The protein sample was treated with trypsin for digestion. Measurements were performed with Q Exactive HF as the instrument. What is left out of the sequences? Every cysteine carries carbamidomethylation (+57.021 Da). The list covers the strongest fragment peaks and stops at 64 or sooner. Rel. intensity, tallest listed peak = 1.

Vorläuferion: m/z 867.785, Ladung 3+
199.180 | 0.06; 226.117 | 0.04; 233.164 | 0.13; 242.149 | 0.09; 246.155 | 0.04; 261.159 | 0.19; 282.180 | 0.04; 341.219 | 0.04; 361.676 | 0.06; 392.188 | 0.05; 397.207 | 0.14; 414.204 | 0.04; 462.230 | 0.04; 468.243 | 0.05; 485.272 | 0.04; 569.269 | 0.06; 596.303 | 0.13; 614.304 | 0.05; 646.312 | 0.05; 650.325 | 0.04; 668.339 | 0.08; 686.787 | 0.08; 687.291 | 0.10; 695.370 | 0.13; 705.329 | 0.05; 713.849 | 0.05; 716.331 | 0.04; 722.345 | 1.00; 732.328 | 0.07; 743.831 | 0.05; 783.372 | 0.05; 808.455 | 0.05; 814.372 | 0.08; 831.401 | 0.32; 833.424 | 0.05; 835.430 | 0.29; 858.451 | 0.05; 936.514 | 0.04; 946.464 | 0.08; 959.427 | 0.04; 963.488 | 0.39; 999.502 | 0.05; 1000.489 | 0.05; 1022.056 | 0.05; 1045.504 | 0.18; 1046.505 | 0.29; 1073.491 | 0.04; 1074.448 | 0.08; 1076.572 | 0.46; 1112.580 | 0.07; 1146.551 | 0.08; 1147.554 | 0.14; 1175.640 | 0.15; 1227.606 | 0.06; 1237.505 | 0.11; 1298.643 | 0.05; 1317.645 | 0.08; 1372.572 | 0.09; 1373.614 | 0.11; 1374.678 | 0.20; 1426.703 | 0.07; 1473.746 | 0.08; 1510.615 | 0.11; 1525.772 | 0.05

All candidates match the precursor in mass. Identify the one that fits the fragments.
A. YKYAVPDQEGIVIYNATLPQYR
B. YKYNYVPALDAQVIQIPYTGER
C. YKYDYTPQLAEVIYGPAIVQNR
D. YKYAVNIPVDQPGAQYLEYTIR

The answer is YKYNYVPALDAQVIQIPYTGER, option B.

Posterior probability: 99%
Labelled peaks:
462.23 → y4+
722.35 → y6+ +PY
361.68 → y6++
835.43 → y7+ +I
963.49 → y8+ +Q
1076.57 → y9+ +I
1175.64 → y10+ +V
569.27 → b4+
732.33 → b5+ +Y
831.40 → b6+ +V
999.50 → b8+ +PA
1112.58 → b9+ +L
1227.61 → b10+ +D
614.30 → b10++
1298.64 → b11+ +A
1426.70 → b12+ +Q
713.85 → b12++
1525.77 → b13+ +V
705.33 → y6-NH3+
946.46 → y8-NH3+
814.37 → b6-NH3+
242.15 → internal-IQ
282.18 → internal-PAL
341.22 → internal-QVI
397.21 → internal-PALD
468.24 → internal-PALDA
596.30 → internal-PALDAQ